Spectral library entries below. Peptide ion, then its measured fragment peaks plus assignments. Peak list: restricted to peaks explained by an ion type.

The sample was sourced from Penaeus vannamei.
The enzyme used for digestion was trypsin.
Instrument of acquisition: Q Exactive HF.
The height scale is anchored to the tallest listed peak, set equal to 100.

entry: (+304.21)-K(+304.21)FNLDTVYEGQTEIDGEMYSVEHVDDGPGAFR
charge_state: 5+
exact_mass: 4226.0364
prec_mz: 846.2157
mz_values: [101.071, 102.055, 110.071, 136.076, 175.119, 186.087, 212.102, 213.086, 231.097, 293.115, 302.098, 479.213, 499.813, 556.356, 604.320, 613.869, 655.388, 664.393, 693.322, 693.825, 704.923, 713.928, 719.344, 774.857, 795.461, 834.374, 840.377, 859.980, 888.492, 952.521, 990.923, 994.538, 1047.465, 1070.505, 1111.990, 1162.504, 1199.545, 1385.648]
intensity_values: [8.6, 16.7, 9.6, 58.7, 13.0, 17.8, 8.1, 8.9, 16.0, 15.8, 14.6, 30.2, 10.6, 10.7, 70.8, 37.8, 31.9, 59.3, 10.8, 11.5, 29.5, 100.0, 17.1, 16.7, 48.3, 24.0, 16.1, 52.1, 25.5, 15.4, 36.4, 8.5, 27.0, 24.2, 8.3, 9.2, 20.8, 13.6]
assignment: ["Imm-Q", "Imm-E", "Imm-H", "Imm-Y", "y1+", "int. GQ", "int. GPG", "int. TE-H2O", "int. TE", "int. YE", "int. DGE", "int. DTVY", "b3++", "b4++", "y6+", "b5++", "b6-H2O++", "b6++", "y13++", "y13++ isotope", "b7-H2O++", "b7++", "y7+", "y14++", "b8++", "y8+", "y15++", "b9++", "b10++", "b11++", "y18++", "b12-NH3++", "y19++", "y10+", "y20++", "y21++", "y11+", "y13+"]
Match confidence: secure, 99%

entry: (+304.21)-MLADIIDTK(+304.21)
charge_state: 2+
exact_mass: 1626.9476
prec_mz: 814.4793
mz_values: [305.208, 408.253, 436.249, 451.313, 549.337, 552.366, 620.365, 667.380, 735.398, 780.473, 848.483, 1076.588]
intensity_values: [68.0, 15.2, 88.1, 100.0, 33.8, 59.2, 18.5, 18.3, 65.5, 24.3, 33.0, 19.5]
assignment: ["cleaved tag", "a1+", "b1+", "y1+", "b2+", "y2+", "b3+", "y3+", "b4+", "y4+", "b5+", "b7+"]
Match confidence: secure, 99%

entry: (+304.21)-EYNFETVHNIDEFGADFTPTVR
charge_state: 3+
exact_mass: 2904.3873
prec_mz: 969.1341
mz_values: [102.055, 110.072, 136.076, 175.119, 252.109, 434.253, 455.263, 472.288, 480.219, 597.317, 662.827, 711.359, 719.849, 833.904, 835.435, 858.434, 859.906, 898.425, 963.490, 987.473, 1070.508, 1088.519, 1110.558, 1169.575, 1187.584, 1239.604, 1354.630, 1467.709, 1581.748]
intensity_values: [6.3, 100.0, 21.8, 19.1, 17.2, 24.9, 7.2, 13.8, 6.7, 6.3, 18.6, 15.6, 28.4, 10.6, 8.6, 8.3, 7.4, 8.2, 27.1, 13.6, 13.3, 19.8, 15.5, 10.8, 19.6, 11.6, 17.0, 10.1, 9.7]
assignment: ["Imm-E", "Imm-H", "Imm-Y", "y1+", "int. HN", "b1+", "y4-NH3+", "y4+", "int. HNID", "b2+", "b8++", "b3+", "b9++", "b11++", "y7+", "b4+", "y15++", "b12++", "y9+", "b5+", "b6-H2O+", "b6+", "y10+", "b7-H2O+", "b7+", "y11+", "y12+", "y13+", "y14+"]
Match confidence: secure, 99%